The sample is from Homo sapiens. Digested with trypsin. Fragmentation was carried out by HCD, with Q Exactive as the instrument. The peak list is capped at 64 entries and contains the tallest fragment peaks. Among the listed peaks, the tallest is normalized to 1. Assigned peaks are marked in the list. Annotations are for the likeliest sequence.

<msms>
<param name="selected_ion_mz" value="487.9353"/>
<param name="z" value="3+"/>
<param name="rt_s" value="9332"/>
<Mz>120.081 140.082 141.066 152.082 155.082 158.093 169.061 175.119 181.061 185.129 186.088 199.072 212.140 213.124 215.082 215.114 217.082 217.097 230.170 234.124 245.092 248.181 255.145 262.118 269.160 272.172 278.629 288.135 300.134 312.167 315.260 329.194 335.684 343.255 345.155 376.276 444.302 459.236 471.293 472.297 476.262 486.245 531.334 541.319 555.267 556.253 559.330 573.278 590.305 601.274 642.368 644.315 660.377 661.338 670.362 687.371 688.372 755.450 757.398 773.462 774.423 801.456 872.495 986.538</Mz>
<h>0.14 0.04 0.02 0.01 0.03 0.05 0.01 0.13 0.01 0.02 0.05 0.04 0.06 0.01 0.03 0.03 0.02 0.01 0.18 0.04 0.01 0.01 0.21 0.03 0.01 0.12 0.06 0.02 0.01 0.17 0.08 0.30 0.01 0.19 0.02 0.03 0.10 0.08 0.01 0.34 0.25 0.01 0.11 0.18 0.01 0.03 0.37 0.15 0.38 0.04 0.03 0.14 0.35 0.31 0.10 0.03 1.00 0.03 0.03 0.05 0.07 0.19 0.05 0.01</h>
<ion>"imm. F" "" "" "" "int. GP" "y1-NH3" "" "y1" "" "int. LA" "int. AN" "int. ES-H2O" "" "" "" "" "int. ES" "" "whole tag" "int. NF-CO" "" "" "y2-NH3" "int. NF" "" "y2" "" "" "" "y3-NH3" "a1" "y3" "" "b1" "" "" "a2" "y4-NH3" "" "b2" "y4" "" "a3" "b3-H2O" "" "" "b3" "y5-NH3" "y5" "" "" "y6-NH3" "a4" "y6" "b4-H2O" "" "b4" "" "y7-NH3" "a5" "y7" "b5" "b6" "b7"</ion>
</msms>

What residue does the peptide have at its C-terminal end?
The residue is arginine (R).

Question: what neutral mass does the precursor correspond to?
(m/z − 1.00728) × 3 = 1460.784 Da.

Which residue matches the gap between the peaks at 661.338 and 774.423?
Delta = 113.085; match: leucine or isoleucine (L/I) (residue mass 113.084).

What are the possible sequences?
  [+229.1629]-LESELANFGPR [99%]

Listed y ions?
y1, y2, y3, y4, y5, y6 and y7.

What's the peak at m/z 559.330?
Ion b3 is the peak at m/z 559.330: the first 3 residues (LES), charge 1+.

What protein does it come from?
Structural maintenance of chromosomes protein 1A (SMC1A, Q14683), residues 737 to 747.

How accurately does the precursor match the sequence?
The calculated value is m/z 487.9348, and the resulting error is +1.0 ppm.